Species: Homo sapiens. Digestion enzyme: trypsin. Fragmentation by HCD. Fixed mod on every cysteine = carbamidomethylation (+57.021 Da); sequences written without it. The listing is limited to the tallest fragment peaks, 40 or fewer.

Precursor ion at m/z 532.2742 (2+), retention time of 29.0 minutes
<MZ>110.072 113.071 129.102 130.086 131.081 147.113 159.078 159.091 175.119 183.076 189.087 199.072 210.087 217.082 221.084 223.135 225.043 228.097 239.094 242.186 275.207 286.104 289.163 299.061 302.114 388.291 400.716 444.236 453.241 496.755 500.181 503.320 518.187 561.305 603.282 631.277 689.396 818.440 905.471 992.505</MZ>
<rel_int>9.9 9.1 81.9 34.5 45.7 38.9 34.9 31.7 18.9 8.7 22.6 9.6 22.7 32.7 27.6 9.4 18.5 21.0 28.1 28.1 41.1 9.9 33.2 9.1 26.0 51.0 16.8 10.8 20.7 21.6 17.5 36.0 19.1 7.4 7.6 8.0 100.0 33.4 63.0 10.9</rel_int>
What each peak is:
m/z 689.396: y(5)
m/z 129.102: y(1)-H2O
m/z 905.471: y(7)
m/z 388.291: y(3)
m/z 131.081: a(2)
m/z 275.207: y(2)
m/z 147.113: y(1)
m/z 503.320: y(4)
m/z 159.078: b(2)
m/z 130.086: y(1)-NH3
m/z 818.440: y(6)
m/z 217.082: SE internal
m/z 159.091: immonium W
m/z 242.186: IK internal
m/z 302.114: WD internal
m/z 189.087: SE-CO internal
m/z 496.755: y(8)++
m/z 228.097: b(3)-H2O
m/z 453.241: y(7)++
m/z 518.187: SEWD internal
m/z 400.716: y(6)-H2O++
m/z 992.505: y(8)
m/z 444.236: y(7)-H2O++
m/z 199.072: SE-H2O internal
Best candidate: ASSEWDIKK (confidence 99%)
Calculated monoisotopic mass: 1062.5346 Da
Error: -0.7 ppm
Bonds covered: 8 of 8
Observed mass: 1062.534 Da
Residues the ladder does not order: none